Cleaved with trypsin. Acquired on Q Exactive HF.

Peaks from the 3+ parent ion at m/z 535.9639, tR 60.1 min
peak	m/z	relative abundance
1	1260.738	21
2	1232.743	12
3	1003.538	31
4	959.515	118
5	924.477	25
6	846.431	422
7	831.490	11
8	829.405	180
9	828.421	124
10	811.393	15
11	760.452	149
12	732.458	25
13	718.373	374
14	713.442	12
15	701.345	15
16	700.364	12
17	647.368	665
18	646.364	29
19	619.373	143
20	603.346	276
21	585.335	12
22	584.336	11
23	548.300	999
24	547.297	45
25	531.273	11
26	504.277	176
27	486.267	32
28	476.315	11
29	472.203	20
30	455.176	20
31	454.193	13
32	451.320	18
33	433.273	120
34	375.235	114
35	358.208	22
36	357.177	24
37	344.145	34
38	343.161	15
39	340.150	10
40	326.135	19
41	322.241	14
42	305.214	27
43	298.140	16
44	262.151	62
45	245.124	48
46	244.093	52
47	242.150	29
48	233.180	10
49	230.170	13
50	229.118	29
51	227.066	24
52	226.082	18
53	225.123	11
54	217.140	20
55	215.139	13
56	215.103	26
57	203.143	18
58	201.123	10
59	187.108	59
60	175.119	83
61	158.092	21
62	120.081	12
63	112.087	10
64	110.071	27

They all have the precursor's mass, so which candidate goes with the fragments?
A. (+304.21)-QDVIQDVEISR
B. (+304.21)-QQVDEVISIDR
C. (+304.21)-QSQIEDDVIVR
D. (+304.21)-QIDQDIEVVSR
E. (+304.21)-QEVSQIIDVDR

A, peptide (+304.21)-QDVIQDVEISR. Counting the matched b and y ions gives 13 for A, 4 for B, 2 for C, 3 for D and 2 for E.

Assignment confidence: 99%
Fragment assignments: 548.30 [b2], 647.37 [b3], 846.43 [y7], 718.37 [y6], 603.35 [y5], 829.41 [y7-NH3], 504.28 [y4], 760.45 [b4], 619.37 [a3], 828.42 [y7-H2O], 433.27 [b1], 959.52 [y8], 375.24 [y3], 175.12 [y1], 262.15 [y2], 187.11 [int DV-CO], 244.09 [int QD], 245.12 [y2-NH3], 344.15 [int DVE], 486.27 [y4-H2O], 1003.54 [b6], 229.12 [int VE], 242.15 [int IQ], 305.21 [intact tag], 215.10 [int DV], 732.46 [a4], 357.18 [int IQD], 358.21 [y3-NH3], 158.09 [y1-NH3], 472.20 [int QDVE], 326.14 [int DVE-H2O], 701.35 [y6-NH3], 343.16 [int QDV], 585.34 [y5-H2O], 700.36 [y6-H2O], 531.27 [b2-NH3], 201.12 [int IS], 112.09 [Imm-R-NH3]